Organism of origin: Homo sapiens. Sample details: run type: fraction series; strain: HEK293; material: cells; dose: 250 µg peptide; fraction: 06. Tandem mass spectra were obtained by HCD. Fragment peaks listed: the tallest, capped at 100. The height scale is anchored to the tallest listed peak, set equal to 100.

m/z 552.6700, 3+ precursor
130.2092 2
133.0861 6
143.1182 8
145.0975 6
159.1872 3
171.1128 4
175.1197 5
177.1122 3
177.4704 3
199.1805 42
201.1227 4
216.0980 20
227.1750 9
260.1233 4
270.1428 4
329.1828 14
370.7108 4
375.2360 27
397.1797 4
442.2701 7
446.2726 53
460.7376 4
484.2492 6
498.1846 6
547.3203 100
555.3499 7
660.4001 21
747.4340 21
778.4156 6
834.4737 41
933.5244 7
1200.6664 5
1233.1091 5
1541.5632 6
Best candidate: (ac)-RLIGQIVSSITASLR
Chance of being right: 0.90
Mass error: +9.1 ppm
Explained intensity: 74%
Backbone bonds with an ion: 8 of 14
Order not fixed by the main ion series: R1-I6, S13-L14
Peaks accounted for:
internal-IG-CO: 143.12
internal-IG: 171.11
y1: 175.12
internal-LI-CO: 199.18
internal-SI: 201.12
internal-LI: 227.18
internal-TAS: 260.12
y3: 375.24
y4: 446.27
y5: 547.32
y6: 660.40
y7: 747.43
y8: 834.47
y9: 933.52